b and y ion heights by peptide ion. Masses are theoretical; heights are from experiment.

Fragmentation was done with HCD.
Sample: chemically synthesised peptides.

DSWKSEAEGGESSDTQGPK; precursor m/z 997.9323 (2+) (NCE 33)
244.166|14.00 = y2,
301.187|37.01 = y3,
389.146|11.00 = b3,
429.246|9.00 = y4,
530.293|64.99 = y5,
604.273|15.00 = b5,
645.320|9.00 = y6,
732.352|12.00 = y7,
733.315|13.00 = b6,
803.863|68.02 = y16²⁺,
804.352|48.00 = b7,
819.384|38.99 = y8,
896.903|10.00 = y17²⁺,
940.419|26.00 = y18²⁺,
948.427|10.00 = y9,
1005.448|29.00 = y10,
1062.470|100.00 = y11,
1191.512|47.00 = y12,
1262.550|70.02 = y13,
1391.592|30.00 = y14,
1478.624|75.00 = y15

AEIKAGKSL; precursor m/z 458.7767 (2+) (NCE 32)
132.102|25.00 = y1,
201.087|96.00 = b2,
219.134|47.00 = y2,
302.195|20.00 = y6²⁺,
314.171|8.00 = b3,
347.229|8.00 = y3,
358.737|37.01 = y7²⁺,
393.229|18.01 = b8²⁺,
404.250|20.00 = y4,
423.258|10.00 = y8²⁺,
442.266|7.00 = b4,
475.287|60.99 = y5,
513.303|20.00 = b5,
570.325|10.00 = b6,
603.382|100.00 = y6,
698.420|18.99 = b7,
716.466|56.01 = y7,
785.452|5.00 = b8,
845.509|8.00 = y8

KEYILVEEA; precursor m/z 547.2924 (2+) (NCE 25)
219.098|26.00 = y2,
258.145|5.00 = b2,
324.192|2.00 = b5²⁺,
348.140|24.00 = y3,
373.726|9.00 = b6²⁺,
421.208|6.00 = b3,
438.247|11.00 = b7²⁺,
447.209|10.00 = y4,
502.769|4.00 = b8²⁺,
534.292|25.00 = b4,
560.293|8.00 = y5,
647.376|58.98 = b5,
746.445|100.00 = b6,
875.487|98.00 = b7,
1004.530|27.00 = b8

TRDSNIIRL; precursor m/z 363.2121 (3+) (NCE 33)
132.102|2.00 = y1,
187.095|1.00 = b3²⁺,
258.156|8.00 = b2,
287.633|3.00 = b5²⁺,
288.203|96.00 = y2,
373.183|15.00 = b3,
401.287|100.00 = y3,
460.215|21.00 = b4,
514.371|16.00 = y4,
574.258|70.02 = b5,
628.414|2.00 = y5,
687.342|2.00 = b6

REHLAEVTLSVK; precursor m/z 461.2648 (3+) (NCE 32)
147.113|14.00 = y1,
212.109|13.00 = b3²⁺,
246.181|7.00 = y2,
268.651|24.00 = b4²⁺,
286.151|6.00 = b2,
304.169|18.01 = b5²⁺,
333.213|15.00 = y3,
368.690|27.00 = b6²⁺,
418.225|10.00 = b7²⁺,
423.210|100.00 = b3,
446.297|8.00 = y4,
468.749|8.00 = b8²⁺,
536.294|11.00 = b4,
547.345|20.00 = y5,
568.807|1.00 = b10²⁺,
607.331|9.00 = b5,
646.413|13.00 = y6,
736.374|14.00 = b6,
775.456|13.00 = y7,
835.442|4.00 = b7,
846.493|13.00 = y8,
936.490|2.00 = b8

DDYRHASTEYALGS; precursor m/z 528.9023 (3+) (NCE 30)
106.050|29.00 = y1,
163.071|30.00 = y2,
276.155|3.00 = y3,
344.146|3.00 = b5²⁺,
379.664|2.00 = b6²⁺,
423.180|6.00 = b7²⁺,
473.704|5.00 = b8²⁺,
538.226|87.99 = b9²⁺,
550.226|2.00 = b4,
619.757|100.00 = b10²⁺,
655.276|79.00 = b11²⁺,
711.818|6.00 = b12²⁺,
740.346|3.00 = y7,
758.322|6.00 = b6,
845.354|5.00 = b7,
1075.444|10.00 = b9,
1238.507|2.00 = b10,
1309.544|7.00 = b11

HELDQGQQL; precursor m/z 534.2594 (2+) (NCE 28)
132.102|14.00 = y1,
260.160|33.01 = y2,
267.109|17.00 = b2,
312.143|17.00 = b5²⁺,
340.654|31.01 = b6²⁺,
380.193|14.00 = b3,
388.219|2.00 = y3,
404.683|23.00 = b7²⁺,
468.712|25.00 = b8²⁺,
495.220|46.00 = b4,
573.299|1.00 = y5,
623.278|75.00 = b5,
680.300|50.00 = b6,
808.358|100.00 = b7,
936.417|27.00 = b8

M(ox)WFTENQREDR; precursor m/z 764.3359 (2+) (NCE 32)
175.119|100.00 = y1,
290.146|64.99 = y2,
334.122|18.01 = b2,
409.199|26.00 = y6²⁺,
419.188|9.00 = y3,
473.720|16.00 = y7²⁺,
481.190|15.00 = b3,
524.244|8.00 = y8²⁺,
597.779|24.00 = y9²⁺,
690.818|20.00 = y10²⁺,
1047.481|4.00 = y8,
1194.550|4.00 = y9,
1238.526|5.00 = b9,
1353.553|15.00 = b10

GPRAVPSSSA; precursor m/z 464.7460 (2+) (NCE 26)
177.087|73.00 = y2,
264.119|16.00 = y3,
289.674|18.99 = b6²⁺,
376.706|14.00 = b8²⁺,
420.222|26.00 = b9²⁺,
448.204|34.01 = y5,
481.288|100.00 = b5,
665.373|39.99 = b7,
752.405|79.98 = b8,
839.437|15.00 = b9

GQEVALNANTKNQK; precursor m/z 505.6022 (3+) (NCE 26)
147.113|3.00 = y1,
186.087|39.99 = b2,
315.130|15.00 = b3,
389.214|3.00 = y3,
402.222|2.00 = y7²⁺,
414.198|3.00 = b4,
459.244|12.00 = y8²⁺,
515.786|23.00 = y9²⁺,
517.309|1.00 = y4,
551.304|68.02 = y10²⁺,
600.838|52.00 = y11²⁺,
618.357|2.00 = y5,
665.360|100.00 = y12²⁺,
732.400|3.00 = y6,
803.437|3.00 = y7,
917.480|5.00 = y8,
1030.564|1.00 = y9,
1101.601|1.00 = y10

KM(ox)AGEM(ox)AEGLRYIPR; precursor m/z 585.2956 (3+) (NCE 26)
175.119|1.00 = y1,
272.172|2.00 = y2,
276.138|10.00 = b2,
347.175|2.00 = b3,
437.767|23.00 = y7²⁺,
533.239|3.00 = b5,
537.806|3.00 = y9²⁺,
548.319|4.00 = y4,
603.784|2.00 = b11²⁺,
611.324|7.00 = y10²⁺,
675.845|4.00 = y11²⁺,
704.356|23.00 = y12²⁺,
739.875|97.02 = y13²⁺,
741.858|5.00 = b13²⁺,
813.392|100.00 = y14²⁺,
880.354|4.00 = b8

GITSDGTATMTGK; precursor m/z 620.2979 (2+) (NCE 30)
147.113|5.00 = y1,
171.113|73.00 = b2,
204.134|22.00 = y2,
272.160|34.01 = b3,
305.182|35.01 = y3,
359.193|2.00 = b4,
436.222|25.00 = y4,
474.219|4.00 = b5,
484.721|2.00 = y10²⁺,
531.241|2.00 = b6,
535.245|15.00 = y11²⁺,
537.270|33.01 = y5,
608.307|40.99 = y6,
709.355|21.00 = y7,
766.376|93.99 = y8,
881.403|96.00 = y9,
968.435|100.00 = y10,
1069.483|93.02 = y11